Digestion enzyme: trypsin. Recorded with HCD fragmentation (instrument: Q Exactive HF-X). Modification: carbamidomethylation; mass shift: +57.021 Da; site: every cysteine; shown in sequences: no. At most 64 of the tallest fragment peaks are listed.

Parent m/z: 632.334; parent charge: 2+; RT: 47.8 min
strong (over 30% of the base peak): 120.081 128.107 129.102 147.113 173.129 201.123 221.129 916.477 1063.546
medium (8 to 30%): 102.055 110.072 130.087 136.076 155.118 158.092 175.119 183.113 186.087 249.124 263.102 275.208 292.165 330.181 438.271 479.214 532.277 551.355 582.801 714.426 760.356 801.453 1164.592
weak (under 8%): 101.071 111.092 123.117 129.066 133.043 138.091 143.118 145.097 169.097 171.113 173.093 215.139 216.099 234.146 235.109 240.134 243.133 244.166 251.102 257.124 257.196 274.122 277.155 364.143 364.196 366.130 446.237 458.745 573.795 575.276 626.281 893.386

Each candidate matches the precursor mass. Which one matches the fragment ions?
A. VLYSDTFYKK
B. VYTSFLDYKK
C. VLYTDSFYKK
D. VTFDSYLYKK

Answer: D

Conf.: near certain, 99%
Explained peaks: 120.081 Imm-F | 129.102 y1-18 | 130.087 y1-17 | 136.076 Imm-Y | 147.113 y1 | 173.129 a2 | 183.113 b2-18 | 201.123 b2 | 221.129 TF-28 internal | 235.109 FD-28 internal | 249.124 TF internal | 251.102 SY internal | 257.196 y2-18 | 263.102 FD internal | 275.208 y2 | 277.155 YL internal | 292.165 YK internal | 330.181 b3-18 | 366.130 DSY internal | 438.271 y3 | 458.745 y7^2 | 479.214 DSYL internal | 532.277 y8^2 | 551.355 y4 | 573.795 y9-18^2 | 582.801 y9^2 | 714.426 y5 | 801.453 y6 | 916.477 y7 | 1063.546 y8 | 1164.592 y9